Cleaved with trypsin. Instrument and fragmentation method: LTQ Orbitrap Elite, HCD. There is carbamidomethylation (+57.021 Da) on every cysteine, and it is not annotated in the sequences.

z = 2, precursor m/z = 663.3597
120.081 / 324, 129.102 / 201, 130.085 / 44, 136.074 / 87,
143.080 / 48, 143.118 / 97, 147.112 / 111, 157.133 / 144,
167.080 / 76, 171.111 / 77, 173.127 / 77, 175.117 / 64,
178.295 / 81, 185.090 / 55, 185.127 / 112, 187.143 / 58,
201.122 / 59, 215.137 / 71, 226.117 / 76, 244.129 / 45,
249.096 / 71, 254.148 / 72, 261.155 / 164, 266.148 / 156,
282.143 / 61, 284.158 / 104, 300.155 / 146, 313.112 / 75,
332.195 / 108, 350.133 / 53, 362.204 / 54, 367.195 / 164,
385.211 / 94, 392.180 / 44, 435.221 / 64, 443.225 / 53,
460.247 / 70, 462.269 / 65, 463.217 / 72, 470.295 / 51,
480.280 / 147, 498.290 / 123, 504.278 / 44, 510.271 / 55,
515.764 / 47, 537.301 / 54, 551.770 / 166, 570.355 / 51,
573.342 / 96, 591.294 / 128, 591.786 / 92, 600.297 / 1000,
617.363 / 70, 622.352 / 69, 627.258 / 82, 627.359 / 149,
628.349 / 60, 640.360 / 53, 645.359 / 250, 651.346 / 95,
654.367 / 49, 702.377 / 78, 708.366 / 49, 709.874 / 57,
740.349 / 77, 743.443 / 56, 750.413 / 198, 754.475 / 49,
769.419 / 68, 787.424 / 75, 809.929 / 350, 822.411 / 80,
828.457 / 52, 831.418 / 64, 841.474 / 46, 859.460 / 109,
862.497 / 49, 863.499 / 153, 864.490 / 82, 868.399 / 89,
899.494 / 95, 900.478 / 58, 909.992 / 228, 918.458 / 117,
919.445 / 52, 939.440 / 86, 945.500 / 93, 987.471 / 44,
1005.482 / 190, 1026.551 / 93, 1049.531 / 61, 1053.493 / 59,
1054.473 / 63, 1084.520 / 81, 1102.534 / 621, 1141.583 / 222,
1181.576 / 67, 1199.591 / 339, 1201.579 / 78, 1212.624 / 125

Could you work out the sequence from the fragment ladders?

The precursor appears at m/z 663.3597 with charge 2+; its neutral mass is 1324.705 Da.

y series (read from the C-terminus; start 19.018, water plus a proton):
y1 147.112: +128.094 = K
y2 261.155: +114.043 = N
y4 537.301: +276.146 = perhaps L/I + Y (order unknown)
y5 651.346: +114.045 = N
y6 750.413: +99.067 = V
y7 863.499: +113.086 = L/I
y8 1026.551: +163.052 = Y
y9 1141.583: +115.032 = D
y10 1212.624: +71.041 = A
How far from the last y ion to MH+? 113.09 = L/I

b ladder, starting at 1.007 for a proton, read from the N-terminus:
b2 185.127: +184.120 = perhaps A + L/I (order unknown)
b3 300.155: +115.028 = D
b4 463.217: +163.062 = Y

From these steps alone: LADYLVN[276.146]NK. Read L as L or I.

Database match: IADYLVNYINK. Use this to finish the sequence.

276.146 Da is YI, whose residues add up to 276.147.
The whole peptide comes to 1324.703 Da, against 1324.705 measured.

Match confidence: near certain, 99%
Matched peaks:
129.10 → y1-H2O
130.09 → y1-NH3
136.07 → immonium Y
147.11 → y1
157.13 → a2
185.13 → b2
244.13 → y2-NH3
261.16 → y2
282.14 → b3-H2O
300.16 → b3
367.20 → y6-NH3 2+
435.22 → a4
463.22 → b4
537.30 → y4
651.35 → y5
750.41 → y6
863.50 → y7
1026.55 → y8
1141.58 → y9
1212.62 → y10